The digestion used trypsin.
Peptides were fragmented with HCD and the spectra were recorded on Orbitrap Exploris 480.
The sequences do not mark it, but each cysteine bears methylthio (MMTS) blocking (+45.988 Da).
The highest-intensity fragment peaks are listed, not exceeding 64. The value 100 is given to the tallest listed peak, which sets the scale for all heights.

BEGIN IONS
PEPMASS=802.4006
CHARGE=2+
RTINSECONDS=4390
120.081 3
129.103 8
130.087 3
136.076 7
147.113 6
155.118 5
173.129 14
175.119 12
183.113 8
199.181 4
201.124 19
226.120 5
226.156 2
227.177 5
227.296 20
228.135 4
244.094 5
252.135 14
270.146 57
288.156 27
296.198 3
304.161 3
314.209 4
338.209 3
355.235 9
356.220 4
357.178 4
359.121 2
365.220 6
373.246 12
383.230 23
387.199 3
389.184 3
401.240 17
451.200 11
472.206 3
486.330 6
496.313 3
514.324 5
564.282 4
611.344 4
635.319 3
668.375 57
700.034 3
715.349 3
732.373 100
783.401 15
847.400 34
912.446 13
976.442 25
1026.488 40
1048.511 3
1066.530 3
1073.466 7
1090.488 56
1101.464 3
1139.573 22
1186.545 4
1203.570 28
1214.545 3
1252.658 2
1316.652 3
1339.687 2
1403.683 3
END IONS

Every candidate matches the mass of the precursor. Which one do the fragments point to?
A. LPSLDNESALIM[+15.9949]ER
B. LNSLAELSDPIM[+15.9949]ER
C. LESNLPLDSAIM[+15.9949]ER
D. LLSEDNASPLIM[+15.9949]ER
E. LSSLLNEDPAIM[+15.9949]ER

E, namely LSSLLNEDPAIM[+15.9949]ER. Matches among the b and y ions: 4 for A, 5 for B, 5 for C, 6 for D and 16 for E.

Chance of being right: 99%
Explained peaks: 173.129 is a2, 175.119 is y1, 183.113 is b2-18, 199.181 is int(LL-28), 201.124 is b2, 227.177 is int(LL), 228.135 is int(LN), 244.094 is int(NE), 270.146 is b3-18, 288.156 is b3, 296.198 is int(SLL-18), 304.161 is y2, 314.209 is int(SLL), 357.178 is int(LNE), 359.121 is int(NED), 373.246 is a4, 383.230 is b4-18, 387.199 is y3-64, 401.240 is b4, 451.200 is y3, 472.206 is int(LNED), 486.330 is a5, 496.313 is b5-18, 514.324 is b5, 564.282 is y4, 611.344 is b6-17, 635.319 is y5, 668.375 is y6-64, 715.349 is y6-17, 732.373 is y6, 783.401 is y7-64, 847.400 is y7, 912.446 is y8-64, 976.442 is y8, 1026.488 is y9-64, 1073.466 is y9-17, 1090.488 is y9, 1139.573 is y10-64, 1186.545 is y10-17, 1203.570 is y10, 1252.658 is y11-64, 1316.652 is y11, 1339.687 is y12-64, 1403.683 is y12